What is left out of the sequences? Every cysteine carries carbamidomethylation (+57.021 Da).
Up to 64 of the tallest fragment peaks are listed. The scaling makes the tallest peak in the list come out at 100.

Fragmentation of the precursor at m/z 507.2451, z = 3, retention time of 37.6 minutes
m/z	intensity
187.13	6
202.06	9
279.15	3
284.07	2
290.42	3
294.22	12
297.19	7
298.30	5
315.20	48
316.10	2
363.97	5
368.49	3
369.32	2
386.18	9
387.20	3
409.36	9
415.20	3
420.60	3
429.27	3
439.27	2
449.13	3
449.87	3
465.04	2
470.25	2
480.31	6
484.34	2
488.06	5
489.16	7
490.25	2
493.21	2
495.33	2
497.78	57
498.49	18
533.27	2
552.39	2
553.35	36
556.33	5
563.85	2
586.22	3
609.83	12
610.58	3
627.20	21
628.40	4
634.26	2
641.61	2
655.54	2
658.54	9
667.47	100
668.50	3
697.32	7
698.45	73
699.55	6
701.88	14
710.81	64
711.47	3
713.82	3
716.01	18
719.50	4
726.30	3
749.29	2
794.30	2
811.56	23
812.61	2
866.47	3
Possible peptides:
* VSDLTFMAVHEDR (prob. 0.99)
Chemical formula: C65H102N18O22S
Calculated monoisotopic mass: 1518.7137 Da
Bond coverage: 7 of 12
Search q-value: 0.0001
Neutral mass: 1518.713 Da
Order taken from the database: T5-F6, A8-V9, H10-R13
Interpreted peaks: 556.33 is y4, 726.30 is y6, 429.27 is y7 2+, 553.35 is y9 2+, 609.83 is y10 2+, 667.47 is y11 2+, 710.81 is y12 2+, 187.13 is b2, 415.20 is b4, 658.54 is y11-H2O 2+, 701.88 is y12-H2O 2+

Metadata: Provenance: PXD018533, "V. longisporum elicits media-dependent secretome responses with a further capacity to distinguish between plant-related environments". Sampled organism(s): Verticillium longisporum. Sample details: strain: Vl43; material: culture supernatant (exoproteome); medium: simulated xylem medium; time: 4 days in test medium after 4 days pre-culture. The proteins underwent trypsin digestion. Precursors were fragmented using CID; instrument: LTQ Orbitrap Velos. Fragment tolerance: 0.5 m/z.